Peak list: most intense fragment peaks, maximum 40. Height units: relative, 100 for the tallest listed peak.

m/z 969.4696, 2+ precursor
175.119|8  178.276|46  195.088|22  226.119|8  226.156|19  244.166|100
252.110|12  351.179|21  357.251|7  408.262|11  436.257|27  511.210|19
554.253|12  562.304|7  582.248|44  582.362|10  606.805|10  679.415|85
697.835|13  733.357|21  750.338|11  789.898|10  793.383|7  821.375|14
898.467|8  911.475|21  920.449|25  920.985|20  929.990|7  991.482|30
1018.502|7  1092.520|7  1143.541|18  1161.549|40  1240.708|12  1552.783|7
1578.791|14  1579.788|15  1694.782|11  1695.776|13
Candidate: HGGVC(+57.02)APAAVATS(+79.97)PPGAIPK (prob. 98%)
Elemental formula: C81H133N24O27PS
Calculated monoisotopic mass: 1936.9230 Da
Precursor mass error: +0.8 ppm
Share of listed intensity explained: 69%
Order taken from the database: H1-G2, P7-A8, P15-A17, P19-K20
Annotated peaks:
- b2, 195.088
- int. PGA, 226.119
- y2-H2O, 226.156
- y2, 244.166
- b3, 252.110
- b4, 351.179
- y3, 357.251
- int. PPGAI, 436.257
- b5, 511.210
- a6, 554.253
- b6, 582.248
- y6, 582.362
- y7, 679.415
- b8, 750.338
- a9, 793.383
- b9, 821.375
- b10, 920.449
- b11, 991.482
- y10, 1018.502
- b12, 1092.520
- b13-H3PO4, 1161.549
- b18, 1694.782
- b18 iso1, 1695.776

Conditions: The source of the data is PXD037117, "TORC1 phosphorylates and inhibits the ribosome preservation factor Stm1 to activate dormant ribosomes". The study covers Saccharomyces cerevisiae and Homo sapiens. Recorded for this sample: extract: phosphopeptides (Fe(III)-IMAC enrichment). Recorded on Orbitrap Fusion Lumos.